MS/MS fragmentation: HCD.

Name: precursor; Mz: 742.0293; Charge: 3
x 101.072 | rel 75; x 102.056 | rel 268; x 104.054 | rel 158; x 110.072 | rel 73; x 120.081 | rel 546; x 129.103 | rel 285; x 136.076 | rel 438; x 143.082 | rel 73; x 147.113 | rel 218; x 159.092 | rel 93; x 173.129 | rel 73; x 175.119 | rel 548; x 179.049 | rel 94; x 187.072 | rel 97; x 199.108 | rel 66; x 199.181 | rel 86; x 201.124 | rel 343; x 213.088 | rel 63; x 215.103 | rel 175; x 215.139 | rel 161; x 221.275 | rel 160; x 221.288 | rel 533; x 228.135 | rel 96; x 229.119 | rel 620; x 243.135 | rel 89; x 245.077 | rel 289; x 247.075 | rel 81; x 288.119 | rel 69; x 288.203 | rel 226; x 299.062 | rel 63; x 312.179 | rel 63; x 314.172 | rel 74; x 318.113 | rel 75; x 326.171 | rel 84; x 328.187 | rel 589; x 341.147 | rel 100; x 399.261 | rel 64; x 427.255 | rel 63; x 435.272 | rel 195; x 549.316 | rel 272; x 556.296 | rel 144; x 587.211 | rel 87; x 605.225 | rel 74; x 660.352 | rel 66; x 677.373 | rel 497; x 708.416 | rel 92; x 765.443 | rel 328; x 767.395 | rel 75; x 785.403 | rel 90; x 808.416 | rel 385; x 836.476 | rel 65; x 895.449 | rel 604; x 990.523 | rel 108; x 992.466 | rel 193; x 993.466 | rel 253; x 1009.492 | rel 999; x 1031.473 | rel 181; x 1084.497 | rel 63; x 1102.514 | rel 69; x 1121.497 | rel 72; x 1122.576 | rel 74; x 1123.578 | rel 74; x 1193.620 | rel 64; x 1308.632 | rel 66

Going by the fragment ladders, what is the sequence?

Precursor at m/z 742.0293 and 3+, hence neutral mass 2223.066 Da.

The y series is read from the C-terminus and starts from water plus a proton (19.018):
y1 175.119: +156.101 = R
y2 288.203: +113.084 = L/I
y3 435.272: +147.069 = F
y4 549.316: +114.044 = N
y5 677.373: +128.057 = Q
y6 808.416: +131.043 = M
y7 895.449: +87.033 = S
y8 1009.492: +114.043 = N
y9 1122.576: +113.084 = L/I
y10 1193.620: +71.044 = A
y11 1308.632: +115.012 = D
Gap from the last y ion to MH+: 915.44 = a stretch that the mass alone does not identify

From a start of one proton (1.007), the b ions read from the N-terminal end:
b2 229.119: +228.112 = a gap (could be D + L/I, or E + V, or M + P, in either order)
b3 328.187: +99.068 = V
b4 427.255: +99.068 = V
b5 556.296: +129.041 = E
b? 785.403: +229.107 = a gap (could be Q + T, in either order)
b? 1031.473: +246.070 = a gap (could be D + M, in either order)
b? 1102.514: +71.041 = A

Across the two ladders, b 785.403 to the complement of y 1308.632: 131.05 = M

Reading, N- to C-terminus: [228.112]VVE[229.107]MDALNSMQNFLR (unresolved stretches are given as masses). I and L are not distinguished.

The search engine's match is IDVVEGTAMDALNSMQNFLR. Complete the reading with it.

228.112 = ID (calculated 228.111)
229.107 = GTA (calculated 229.106)
The peptide's calculated mass is 2223.066 Da.

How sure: confident, 99%
Explained peaks: 101.072 (Imm-Q), 102.056 (Imm-E), 104.054 (Imm-M), 120.081 (Imm-F), 175.119 (y1), 187.072 (int EG), 201.124 (a2), 215.103 (int DV), 228.135 (int LN), 229.119 (b2), 247.075 (int MD), 288.119 (int EGT), 288.203 (y2), 314.172 (int DVV), 318.113 (int AMD), 328.187 (b3), 399.261 (a4), 427.255 (b4), 435.272 (y3), 549.316 (y4), 556.296 (b5), 660.352 (y5-NH3), 677.373 (y5), 767.395 (b8-H2O), 785.403 (b8), 808.416 (y6), 895.449 (y7), 992.466 (y8-NH3), 1009.492 (y8), 1031.473 (b10), 1084.497 (b11-H2O), 1102.514 (b11), 1122.576 (y9), 1123.578 (y9+i), 1193.620 (y10), 1308.632 (y11)